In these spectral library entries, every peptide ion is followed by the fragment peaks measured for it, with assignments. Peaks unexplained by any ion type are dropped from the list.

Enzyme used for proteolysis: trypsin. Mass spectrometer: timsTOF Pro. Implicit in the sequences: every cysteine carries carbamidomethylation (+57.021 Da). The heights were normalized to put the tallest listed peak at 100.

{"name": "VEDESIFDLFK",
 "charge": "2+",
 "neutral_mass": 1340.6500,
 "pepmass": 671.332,
 "msms": {"332.108": [28, "internal DES"], "344.143": [32, "b3"], "374.120": [17, "internal EDE"], "522.287": [36, "y4"], "560.224": [11, "b5"], "669.357": [40, "y5"], "782.440": [45, "y6"], "869.476": [100, "y7"], "980.527": [12, "y8-H2O"], "998.530": [12, "y8"], "1113.545": [63, "y9"], "1114.543": [67, "y9 isotope"], "1242.599": [24, "y10"]}}
Estimated confidence: almost certain

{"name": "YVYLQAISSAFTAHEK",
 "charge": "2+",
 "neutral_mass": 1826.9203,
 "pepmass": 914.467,
 "msms": {"235.146": [2, "a2"], "376.225": [2, "internal VYL"], "405.209": [10, "internal YLQ"], "413.210": [4, "y3"], "426.200": [24, "b3"], "476.251": [3, "internal YLQA"], "539.291": [7, "b4"], "585.299": [2, "y5"], "645.324": [4, "y12^2+"], "645.825": [5, "y12^2+ isotope"], "667.338": [13, "b5"], "693.350": [2, "y13-NH3^2+"], "701.864": [4, "y13^2+"], "720.370": [2, "b6-H2O"], "721.353": [5, "b6-NH3"], "732.364": [8, "y6"], "738.382": [19, "b6"], "803.406": [10, "y7"], "823.464": [2, "a7"], "851.466": [3, "b7"], "890.437": [10, "y8"], "905.459": [6, "precursor-H2O^2+"], "959.457": [2, "y9-H2O"], "977.469": [31, "y9"], "1090.544": [6, "y10"], "1161.587": [23, "y11"], "1272.617": [5, "y12-NH3"], "1289.646": [13, "y12"], "1565.786": [22, "y14"], "1827.917": [100, "precursor"]}}
Estimated confidence: almost certain

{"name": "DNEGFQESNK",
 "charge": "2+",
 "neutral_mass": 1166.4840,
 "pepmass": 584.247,
 "msms": {"244.091": [4, "internal NE"], "244.125": [4, "y2-NH3"], "261.152": [12, "y2"], "331.124": [6, "a3"], "333.154": [8, "internal GFQ"], "342.091": [24, "b3-NH3"], "348.186": [29, "y3"], "399.110": [13, "b4-NH3"], "416.139": [9, "b4"], "459.217": [24, "y4-H2O"], "462.196": [16, "internal EGFQ"], "477.228": [47, "y4"], "535.213": [10, "a5"], "546.181": [4, "b5-NH3"], "563.202": [6, "b5"], "587.277": [24, "y5-H2O"], "588.259": [53, "y5-NH3"], "605.286": [51, "y5"], "752.355": [41, "y6"], "809.375": [100, "y7"], "920.405": [10, "y8-H2O"], "938.413": [28, "y8"]}}
Estimated confidence: almost certain

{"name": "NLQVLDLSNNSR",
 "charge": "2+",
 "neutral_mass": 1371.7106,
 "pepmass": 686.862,
 "msms": {"262.147": [5, "y2"], "339.169": [5, "b3-NH3"], "356.193": [31, "b3"], "376.189": [5, "y3"], "455.260": [9, "b4"], "490.229": [5, "y4"], "564.293": [8, "y10-H2O^2+"], "568.340": [5, "b5"], "577.269": [16, "y5"], "690.353": [31, "y6"], "805.374": [74, "y7"], "901.450": [8, "y8-NH3"], "918.460": [100, "y8"], "1017.530": [100, "y9"], "1128.552": [10, "y10-NH3"], "1145.587": [27, "y10"]}}
Estimated confidence: almost certain